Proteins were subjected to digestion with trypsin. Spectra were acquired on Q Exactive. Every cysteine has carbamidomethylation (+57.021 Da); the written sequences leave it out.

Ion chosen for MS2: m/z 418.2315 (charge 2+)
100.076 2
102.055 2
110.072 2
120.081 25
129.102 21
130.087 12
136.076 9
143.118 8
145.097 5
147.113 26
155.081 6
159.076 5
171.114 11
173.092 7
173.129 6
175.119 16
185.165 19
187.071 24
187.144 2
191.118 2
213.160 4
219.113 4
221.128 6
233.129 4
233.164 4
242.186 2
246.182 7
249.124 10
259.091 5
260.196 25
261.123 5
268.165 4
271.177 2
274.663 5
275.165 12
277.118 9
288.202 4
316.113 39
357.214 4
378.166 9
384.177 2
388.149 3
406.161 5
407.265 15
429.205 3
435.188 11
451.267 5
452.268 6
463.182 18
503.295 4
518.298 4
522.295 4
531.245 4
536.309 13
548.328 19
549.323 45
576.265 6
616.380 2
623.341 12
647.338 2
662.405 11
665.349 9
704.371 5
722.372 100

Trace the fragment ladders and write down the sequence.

Precursor at m/z 418.2315 and 2+, hence neutral mass 834.448 Da.

y series from the C-terminal end, starting value H2O + H+ (19.018):
y1 147.113: +128.095 = K
y2 260.196: +113.083 = L/I
y3 407.265: +147.069 = F
y4 536.309: +129.044 = E
y5 665.349: +129.040 = E
y6 722.372: +57.023 = G
Difference between MH+ and the last y ion: 113.08 = L/I

b ions read from the N-terminal end; the starting point is a proton (1.007):
b2 171.114: +170.107 = a gap that could be A + V, or G + L/I
b ion 576.265: +405.151 = a stretch of undetermined residues
The gap from the last b ion to the whole peptide (MH+, less water) is 241.18, which corresponds to a gap that could be K + L/I

This spectrum was matched to IGEEFLK, which has a computed mass of 834.449 Da. The steps do not tell L from I, so the letters chosen there are not shown by the ladders.

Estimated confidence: secure, 99%
Matched peaks: 102.06 (E immonium) | 120.08 (F immonium) | 129.10 (y1-H2O) | 130.09 (y1-NH3) | 143.12 (a2) | 147.11 (y1) | 171.11 (b2) | 242.19 (y2-H2O) | 260.20 (y2) | 316.11 (internal-GEE) | 388.15 (internal-EEF-H2O) | 406.16 (internal-EEF) | 407.27 (y3) | 463.18 (internal-GEEF) | 518.30 (y4-H2O) | 536.31 (y4) | 576.27 (b5) | 647.34 (y5-H2O) | 665.35 (y5) | 722.37 (y6)